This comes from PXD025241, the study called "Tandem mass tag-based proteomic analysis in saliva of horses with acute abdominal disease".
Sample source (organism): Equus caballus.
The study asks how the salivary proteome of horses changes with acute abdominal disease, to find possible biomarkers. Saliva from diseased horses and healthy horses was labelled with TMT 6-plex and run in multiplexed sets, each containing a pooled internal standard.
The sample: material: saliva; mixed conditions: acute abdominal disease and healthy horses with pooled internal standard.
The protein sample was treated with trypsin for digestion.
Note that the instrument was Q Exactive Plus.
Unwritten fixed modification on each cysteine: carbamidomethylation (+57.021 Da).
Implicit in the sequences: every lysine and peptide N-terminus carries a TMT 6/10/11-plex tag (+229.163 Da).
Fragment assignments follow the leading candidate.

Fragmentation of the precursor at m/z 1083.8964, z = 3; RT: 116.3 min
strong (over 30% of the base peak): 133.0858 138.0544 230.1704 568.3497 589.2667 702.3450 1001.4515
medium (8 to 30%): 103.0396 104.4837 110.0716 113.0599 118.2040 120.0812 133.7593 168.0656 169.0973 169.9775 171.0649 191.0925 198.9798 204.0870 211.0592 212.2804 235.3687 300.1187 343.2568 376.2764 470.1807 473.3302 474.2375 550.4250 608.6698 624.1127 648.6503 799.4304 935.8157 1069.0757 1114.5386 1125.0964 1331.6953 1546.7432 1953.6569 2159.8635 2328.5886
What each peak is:
y1 376.2764
y5^2+ 568.3497
y9^2+ 799.4304
y16^2+ 1125.0964
b2 474.2375
b3 589.2667
b4 702.3450
b7 1001.4515
b8 1114.5386
PSD internal 300.1187
F immonium 120.0812
cleaved tag 230.1704
Top hit: EDDLPSDLPALAADFAEDKEICK (0.90)
Mods: only the fixed ones
Formula: C134[13C]12H232N29[15N]3O48S
Matched intensity: 42%
Cleavages seen: 8 of 22
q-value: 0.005
Protein match: Albumin (ALB, P35747)
Location: 318-340
Protein's organism: Equus caballus
Order taken from the database: E1-D2, P5-D7, P9-D14, F15-D18, K19-C22